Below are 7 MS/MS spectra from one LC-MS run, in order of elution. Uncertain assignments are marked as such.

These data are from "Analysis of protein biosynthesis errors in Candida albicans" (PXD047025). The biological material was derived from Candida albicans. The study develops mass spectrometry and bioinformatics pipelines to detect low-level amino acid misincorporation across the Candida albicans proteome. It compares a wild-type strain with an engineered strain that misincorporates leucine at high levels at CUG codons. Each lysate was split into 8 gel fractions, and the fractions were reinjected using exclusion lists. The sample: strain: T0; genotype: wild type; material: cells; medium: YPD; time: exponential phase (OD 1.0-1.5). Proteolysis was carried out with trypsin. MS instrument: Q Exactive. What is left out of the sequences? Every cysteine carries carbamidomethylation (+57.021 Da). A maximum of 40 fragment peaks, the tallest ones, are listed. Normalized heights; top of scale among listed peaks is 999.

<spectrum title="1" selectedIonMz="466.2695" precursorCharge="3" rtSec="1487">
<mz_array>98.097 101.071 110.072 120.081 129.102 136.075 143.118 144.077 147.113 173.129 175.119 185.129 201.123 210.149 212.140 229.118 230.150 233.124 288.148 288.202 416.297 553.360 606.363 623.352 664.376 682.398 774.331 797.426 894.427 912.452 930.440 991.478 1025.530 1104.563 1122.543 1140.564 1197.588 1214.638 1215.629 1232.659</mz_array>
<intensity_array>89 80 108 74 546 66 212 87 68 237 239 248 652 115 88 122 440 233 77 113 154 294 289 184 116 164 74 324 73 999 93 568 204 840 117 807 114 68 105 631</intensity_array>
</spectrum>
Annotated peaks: y1+ (147.11), y5+ (606.36), b6+ (623.35), y1-H2O+ (129.10), b11-H2O+ (1104.56), b12-H2O+ (1232.66), imm Q (101.07), imm F (120.08)
Ranked matches:
1. APVVQQPAPSFKK | 90%
Modifications: none
Elemental formula: C65H105N17O17
Calculated monoisotopic mass: 1395.7874 Da
Share of listed intensity explained: 27%
Stretches of unproven order: A1-Q6, P7-A8, P9-K12

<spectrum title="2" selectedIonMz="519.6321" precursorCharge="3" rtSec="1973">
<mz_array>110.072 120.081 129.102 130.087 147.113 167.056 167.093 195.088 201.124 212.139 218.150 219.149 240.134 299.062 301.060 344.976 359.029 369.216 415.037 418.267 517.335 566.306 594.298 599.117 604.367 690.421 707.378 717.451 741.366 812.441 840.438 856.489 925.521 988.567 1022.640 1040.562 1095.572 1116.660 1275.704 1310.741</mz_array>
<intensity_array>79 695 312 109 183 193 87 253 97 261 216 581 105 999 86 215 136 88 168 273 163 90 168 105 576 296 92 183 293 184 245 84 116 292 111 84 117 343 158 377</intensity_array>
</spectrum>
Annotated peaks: y1+ (147.11), y2+ (218.15), y4+ (418.27), y5+ (517.34), y6+ (604.37), y7+ (717.45), y10+ (988.57), y11+ (1116.66), y13+ (1310.74), b7+ (741.37), b8+ (840.44), b10+ (1040.56), y1-H2O+ (129.10), y1-NH3+ (130.09), y2-NH3+ (201.12), a2+ (219.15), a8+ (812.44), GH-CO internal (167.09), GH internal (195.09), imm H (110.07), imm F (120.08)
Ranked matches:
1. FVGHKGDVLSVSIAK | 99%
Modifications: none
Elemental formula: C71H117N19O20
Calculated monoisotopic mass: 1555.8722 Da
Share of listed intensity explained: 61%
Stretches of unproven order: F1-V2, G3-H4, G6-D7, S12-I13

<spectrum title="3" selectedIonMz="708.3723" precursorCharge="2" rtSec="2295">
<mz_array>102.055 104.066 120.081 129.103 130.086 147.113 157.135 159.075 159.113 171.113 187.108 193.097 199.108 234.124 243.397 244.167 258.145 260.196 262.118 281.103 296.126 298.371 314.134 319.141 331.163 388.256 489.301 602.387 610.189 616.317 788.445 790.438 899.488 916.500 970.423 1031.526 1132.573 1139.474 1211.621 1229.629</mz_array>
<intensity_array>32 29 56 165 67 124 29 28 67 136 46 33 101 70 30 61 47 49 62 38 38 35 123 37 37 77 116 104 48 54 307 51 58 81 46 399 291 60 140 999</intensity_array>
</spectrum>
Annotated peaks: y1+ (147.11), y2+ (260.20), y4+ (388.26), y5+ (489.30), y6+ (602.39), y8+ (788.45), y9+ (916.50), y10+ (1031.53), y11+ (1132.57), y12+ (1229.63), b2+ (187.11), y1-H2O+ (129.10), y1-NH3+ (130.09), y9-NH3+ (899.49), y12-H2O+ (1211.62), a2+ (159.11), TG internal (159.08), PT-CO internal (171.11), PT internal (199.11), PTD internal (314.13), imm E (102.06)
Ranked matches:
1. VSPTDQGELTGALK | 99%
Modifications: none
Elemental formula: C60H102N16O23
Calculated monoisotopic mass: 1414.7304 Da
Share of listed intensity explained: 80%
Stretches of unproven order: V1-S2, G7-E8, G11-A12

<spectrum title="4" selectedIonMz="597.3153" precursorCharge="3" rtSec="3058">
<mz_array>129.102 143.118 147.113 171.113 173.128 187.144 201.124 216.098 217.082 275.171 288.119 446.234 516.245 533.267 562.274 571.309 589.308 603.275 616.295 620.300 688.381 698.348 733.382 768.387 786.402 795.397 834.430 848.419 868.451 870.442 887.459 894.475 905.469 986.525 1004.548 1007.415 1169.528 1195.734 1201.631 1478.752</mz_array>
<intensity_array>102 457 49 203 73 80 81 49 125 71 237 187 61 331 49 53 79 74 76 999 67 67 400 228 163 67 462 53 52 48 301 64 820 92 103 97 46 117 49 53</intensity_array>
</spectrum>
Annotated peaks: y1+ (147.11), y3+ (275.17), y5+ (446.23), y6+ (533.27), y7+ (620.30), y8+ (733.38), y9+ (834.43), y10+ (905.47), y11+ (1004.55), b2+ (171.11), b6+ (571.31), b8+ (786.40), y1-H2O+ (129.10), y2-NH3+ (201.12), y6-NH3+ (516.25), y7-NH3+ (603.28), y10-H2O+ (887.46), y11-H2O+ (986.53), b8-H2O+ (768.39), b9-NH3+ (868.45), a2+ (143.12), NT internal (216.10), SE internal (217.08), SEA internal (288.12)
Ranked matches:
1. AVSEALNTVATLSSGNGAK | 99%
Modifications: none
Elemental formula: C74H128N22O29
Calculated monoisotopic mass: 1788.9218 Da
Share of listed intensity explained: 84%
Stretches of unproven order: A1-V2, S3-L6, N7-T8, G15-N16, G17-A18

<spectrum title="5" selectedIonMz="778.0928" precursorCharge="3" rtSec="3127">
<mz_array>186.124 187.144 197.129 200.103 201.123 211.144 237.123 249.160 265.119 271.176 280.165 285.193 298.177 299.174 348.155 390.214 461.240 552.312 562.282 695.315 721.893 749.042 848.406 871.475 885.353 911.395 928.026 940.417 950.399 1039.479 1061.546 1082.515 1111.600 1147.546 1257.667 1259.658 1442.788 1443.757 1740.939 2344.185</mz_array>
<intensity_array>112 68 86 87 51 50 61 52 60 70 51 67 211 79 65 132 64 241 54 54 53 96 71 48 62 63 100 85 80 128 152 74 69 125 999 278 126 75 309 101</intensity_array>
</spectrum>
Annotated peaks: y3+ (390.21), y9+ (1061.55), y11+ (1257.67), y13+ (1442.79), y13++ (721.89), y17+ (1740.94), b2-H2O+ (197.13), b3-H2O+ (298.18), b4-H2O+ (461.24), a2+ (187.14), GK internal (186.12), GAA internal (200.10), TY-CO internal (237.12), TY internal (265.12), VGK internal (285.19), QIG internal (299.17)
Ranked matches:
1. ITTYIGAAVGKPVSNTQQIGWK | 60%
2. another sequence or form | 40%

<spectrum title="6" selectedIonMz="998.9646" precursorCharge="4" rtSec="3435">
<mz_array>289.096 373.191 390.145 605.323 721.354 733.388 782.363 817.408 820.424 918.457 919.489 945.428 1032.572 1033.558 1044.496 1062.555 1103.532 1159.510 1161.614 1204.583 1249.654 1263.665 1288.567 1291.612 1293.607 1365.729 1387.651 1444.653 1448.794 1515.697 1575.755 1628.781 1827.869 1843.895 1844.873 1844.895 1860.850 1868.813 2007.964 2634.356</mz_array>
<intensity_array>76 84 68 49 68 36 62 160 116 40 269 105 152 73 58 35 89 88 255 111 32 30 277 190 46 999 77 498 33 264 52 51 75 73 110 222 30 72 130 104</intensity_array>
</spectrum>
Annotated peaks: y5+ (605.32), y7+ (817.41), y8+ (918.46), y10+ (1103.53), y11+ (1204.58), y12+ (1291.61), y15+ (1575.76), y18+ (1844.90), y19+ (2007.96), b2+ (289.10), b3+ (390.15), y16-H2O+ (1628.78), y18-NH3+ (1827.87), b15-H2O+ (1868.81)
Ranked matches:
1. CQTWLNENHPDLYQSVYPTAGNLSTANTPDESNKK | 90%
Modifications: only the fixed ones
Elemental formula: C171H258N48O61S
Calculated monoisotopic mass: 3991.8283 Da
Share of listed intensity explained: 26%
Stretches of unproven order: C1-Q2, W4-V16, P18-A20, G21-L23, A26-N27, P29-D30, E31-K35

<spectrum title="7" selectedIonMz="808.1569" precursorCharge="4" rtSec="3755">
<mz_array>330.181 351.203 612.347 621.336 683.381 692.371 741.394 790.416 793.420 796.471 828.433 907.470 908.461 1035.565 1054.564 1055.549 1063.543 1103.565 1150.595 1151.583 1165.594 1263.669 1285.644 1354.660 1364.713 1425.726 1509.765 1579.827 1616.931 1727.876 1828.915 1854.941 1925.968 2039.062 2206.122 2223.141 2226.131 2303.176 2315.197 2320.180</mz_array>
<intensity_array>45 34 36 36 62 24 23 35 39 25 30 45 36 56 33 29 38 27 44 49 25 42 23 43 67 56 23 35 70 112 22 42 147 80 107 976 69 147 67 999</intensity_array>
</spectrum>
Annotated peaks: y5+ (612.35), y6+ (683.38), y7+ (796.47), y9+ (1054.56), y12+ (1354.66), y10-NH3+ (1165.59), y20-CH4SO+ (2206.12), b3-H2O+ (330.18)
Ranked matches:
1. FSLLAVTNNKLEQAQAM[Oxidation]GDQEEIASQLHK | 60%
2. another sequence or form | 40%